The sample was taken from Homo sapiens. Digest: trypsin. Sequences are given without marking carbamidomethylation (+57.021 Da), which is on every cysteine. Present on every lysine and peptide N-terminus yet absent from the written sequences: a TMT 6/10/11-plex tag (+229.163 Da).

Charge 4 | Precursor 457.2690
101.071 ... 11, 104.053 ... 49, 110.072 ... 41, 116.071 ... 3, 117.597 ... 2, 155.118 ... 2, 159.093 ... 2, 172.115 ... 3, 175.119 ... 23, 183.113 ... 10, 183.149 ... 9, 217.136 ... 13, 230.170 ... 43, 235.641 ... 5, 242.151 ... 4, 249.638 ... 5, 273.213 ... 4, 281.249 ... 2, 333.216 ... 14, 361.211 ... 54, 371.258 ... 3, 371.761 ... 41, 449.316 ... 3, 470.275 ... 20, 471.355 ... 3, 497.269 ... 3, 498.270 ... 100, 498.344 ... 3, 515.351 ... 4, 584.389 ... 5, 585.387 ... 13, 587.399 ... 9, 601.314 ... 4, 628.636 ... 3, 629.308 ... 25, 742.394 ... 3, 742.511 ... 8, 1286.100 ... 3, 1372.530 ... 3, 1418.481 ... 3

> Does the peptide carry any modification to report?
No, none.

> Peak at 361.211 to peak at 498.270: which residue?
A difference of 137.059 is observed; it matches histidine (H), residue mass 137.059.

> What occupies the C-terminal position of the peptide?
That is arginine (R).

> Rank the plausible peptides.
1. MHMLQVDPLKR (high)

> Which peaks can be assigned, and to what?
* 498.270 = b2
* 361.211 = b1
* 104.053 = immonium M
* 230.170 = whole tag
* 110.072 = immonium H
* 371.761 = y4 2+
* 629.308 = b3
* 175.119 = y1
* 470.275 = a2
* 333.216 = a1
* 101.071 = immonium Q
* 742.511 = y4
* 249.638 = b2 2+
* 601.314 = a3
* 515.351 = y2-NH3
* 242.151 = int. LQ
* 742.394 = b4